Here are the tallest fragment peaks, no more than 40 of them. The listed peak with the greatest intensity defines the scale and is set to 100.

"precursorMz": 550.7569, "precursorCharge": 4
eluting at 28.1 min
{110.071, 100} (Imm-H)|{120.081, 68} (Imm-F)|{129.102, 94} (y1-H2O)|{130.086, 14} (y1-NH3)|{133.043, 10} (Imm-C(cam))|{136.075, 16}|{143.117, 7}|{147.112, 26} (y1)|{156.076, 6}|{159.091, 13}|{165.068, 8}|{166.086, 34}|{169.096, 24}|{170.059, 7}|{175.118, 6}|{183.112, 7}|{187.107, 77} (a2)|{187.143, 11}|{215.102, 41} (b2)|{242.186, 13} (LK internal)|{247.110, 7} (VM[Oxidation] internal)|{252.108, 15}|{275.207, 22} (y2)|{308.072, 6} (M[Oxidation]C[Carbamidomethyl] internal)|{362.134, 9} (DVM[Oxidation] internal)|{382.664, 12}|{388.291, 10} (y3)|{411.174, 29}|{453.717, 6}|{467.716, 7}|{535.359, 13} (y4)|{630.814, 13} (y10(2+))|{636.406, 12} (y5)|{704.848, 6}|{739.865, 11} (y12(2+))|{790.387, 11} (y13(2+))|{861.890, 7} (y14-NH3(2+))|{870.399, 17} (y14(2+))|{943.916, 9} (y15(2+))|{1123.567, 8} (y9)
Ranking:
1. VDVM[Oxidation]C[Carbamidomethyl]TAFHDNEETFLKK, 0.99
Molecular formula: C95H146N24O32S2 | Theoretical neutral mass: 2198.9976 Da | Share of listed intensity explained: 74% | Bond coverage: 12 of 17 | Protein: Albumin (ALB, P02768) | Location: 144-161 | Order taken from the database: V1-D2, A7-F8, D10-E13

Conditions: Sample organism: Homo sapiens. Recorded for this sample: material: urine; clinical group: healthy; extract: protein fraction (ultrafiltration retentate, digested); fraction: fraction 7-9; method: LC-MS/MS, Q Exactive. Frag. method: HCD.